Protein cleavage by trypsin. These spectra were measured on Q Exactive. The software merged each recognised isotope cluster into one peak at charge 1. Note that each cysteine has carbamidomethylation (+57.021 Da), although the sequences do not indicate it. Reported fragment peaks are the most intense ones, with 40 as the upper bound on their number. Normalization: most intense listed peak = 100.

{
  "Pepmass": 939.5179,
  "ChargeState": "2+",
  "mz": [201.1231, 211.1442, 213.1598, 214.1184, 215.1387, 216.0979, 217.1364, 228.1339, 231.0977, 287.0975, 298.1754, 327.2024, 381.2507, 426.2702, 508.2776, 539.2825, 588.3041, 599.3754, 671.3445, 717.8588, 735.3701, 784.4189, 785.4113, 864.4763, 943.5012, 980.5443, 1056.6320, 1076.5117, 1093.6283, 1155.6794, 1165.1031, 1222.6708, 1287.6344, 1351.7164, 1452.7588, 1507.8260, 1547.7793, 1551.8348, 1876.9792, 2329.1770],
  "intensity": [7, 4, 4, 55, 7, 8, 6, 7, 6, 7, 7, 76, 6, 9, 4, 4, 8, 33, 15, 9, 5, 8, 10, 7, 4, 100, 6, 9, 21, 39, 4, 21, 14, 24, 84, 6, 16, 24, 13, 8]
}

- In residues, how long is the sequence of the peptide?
  It contains 16 residues.

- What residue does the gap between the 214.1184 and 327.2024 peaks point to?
  A gap of 113.0840 fits leucine or isoleucine (L/I), residue mass 113.0841.

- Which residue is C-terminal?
  Lysine (K).

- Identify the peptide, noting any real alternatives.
  #1 VNLVTEEIPVIYDFVK - very strong

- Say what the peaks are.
  980.5443 is y(8); 1452.7588 is y(12); 327.2024 is b(3); 214.1184 is b(2); 1551.8348 is y(13); 1351.7164 is y(11); 1222.6708 is y(10); 1093.6283 is y(9); 671.3445 is y(5); 785.4113 is b(7); 426.2702 is b(4); 588.3041 is internal-PVIYD; 784.4189 is y(6); 201.1231 is internal-VT; 228.1339 is internal-NL; 231.0977 is internal-TE; 735.3701 is internal-PVIYDF; 211.1442 is internal-IP; 213.1598 is internal-LV; 508.2776 is y(4)

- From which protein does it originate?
  Pyroglutamyl-peptidase I (NEMVEDRAFT_v1g212899, A7SIQ9), residues 40 to 55.

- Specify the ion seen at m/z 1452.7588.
  The ion y(12) gives the peak at m/z 1452.7588; it corresponds to the last 12 residues (TEEIPVIYDFVK), charge 1+.